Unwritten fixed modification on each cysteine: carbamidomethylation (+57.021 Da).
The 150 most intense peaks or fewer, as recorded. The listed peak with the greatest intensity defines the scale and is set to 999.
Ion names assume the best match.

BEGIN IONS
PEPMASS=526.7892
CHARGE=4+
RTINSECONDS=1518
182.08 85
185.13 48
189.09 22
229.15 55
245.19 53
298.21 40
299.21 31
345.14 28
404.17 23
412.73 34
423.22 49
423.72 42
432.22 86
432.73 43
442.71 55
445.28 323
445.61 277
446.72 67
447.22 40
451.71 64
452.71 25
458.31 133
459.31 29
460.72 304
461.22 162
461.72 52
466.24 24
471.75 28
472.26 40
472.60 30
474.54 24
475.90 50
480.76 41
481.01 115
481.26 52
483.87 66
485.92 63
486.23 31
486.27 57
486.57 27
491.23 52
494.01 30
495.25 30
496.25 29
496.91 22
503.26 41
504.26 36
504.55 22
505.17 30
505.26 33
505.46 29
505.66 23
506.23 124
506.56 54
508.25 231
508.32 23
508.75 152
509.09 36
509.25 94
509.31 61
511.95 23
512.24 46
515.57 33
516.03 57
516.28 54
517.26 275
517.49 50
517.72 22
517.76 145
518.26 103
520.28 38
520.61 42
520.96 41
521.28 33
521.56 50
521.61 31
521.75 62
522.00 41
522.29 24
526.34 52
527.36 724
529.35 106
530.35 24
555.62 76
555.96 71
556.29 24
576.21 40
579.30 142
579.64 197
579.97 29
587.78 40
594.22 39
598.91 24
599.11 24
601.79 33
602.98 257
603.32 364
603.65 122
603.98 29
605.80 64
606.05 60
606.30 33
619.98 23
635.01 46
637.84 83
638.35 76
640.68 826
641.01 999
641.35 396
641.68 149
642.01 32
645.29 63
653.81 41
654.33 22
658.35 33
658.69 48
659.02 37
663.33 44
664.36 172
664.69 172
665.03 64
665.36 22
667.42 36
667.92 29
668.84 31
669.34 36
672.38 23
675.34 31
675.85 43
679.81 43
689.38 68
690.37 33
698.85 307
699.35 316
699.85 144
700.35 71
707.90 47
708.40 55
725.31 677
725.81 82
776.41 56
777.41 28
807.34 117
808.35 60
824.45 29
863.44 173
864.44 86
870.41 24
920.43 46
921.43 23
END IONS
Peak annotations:
- 185.13: b2
- 298.21: b3
- 480.76: y18++++
- 503.26: y8-NH3++
- 555.62: y15+++
- 555.96: y15+++ M+1
- 556.29: y15+++ M+2
- 579.30: y16+++
- 579.64: y16+++ M+1
- 579.97: y16+++ M+2
- 602.98: y17+++
- 603.32: y17+++ M+1
- 603.65: y17+++ M+2
- 603.98: y17+++ M+3
- 640.68: y18+++
- 641.01: y18+++ M+1
- 641.35: y18+++ M+2
- 641.68: y18+++ M+3
- 658.35: b19+++
- 658.69: b19+++ M+1
- 659.02: b19+++ M+2
- 664.36: y19+++
- 664.69: y19+++ M+1
- 665.03: y19+++ M+2
- 665.36: y19+++ M+3
- 668.84: y12++
- 669.34: y12++ M+1
Peptide candidates:
1. LALAAATRGAADRPTNREHL	90%
Modified residues: none
Cleavages seen: 7 of 19
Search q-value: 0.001
From protein: Uncharacterized protein (CHLRE_09g417200v5, A8J538)
Organism: Chlamydomonas reinhardtii
Observed mass: 2103.128 Da
Residues the ladder does not order: A6-R8, G9-H19

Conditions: Sampled organism(s): Chlamydomonas reinhardtii. Conditions of this sample: run type: fraction series; strain: UTEX 90; material: whole-cell native extract; treatment: DSSO crosslinking (0.5 mM, 1 hour); extract: size exclusion chromatography fraction of native extract; fraction: SEC fraction 15. Cleaved with chymotrypsin. The measurements used Orbitrap Fusion Lumos as the mass spectrometer and CID for fragmentation.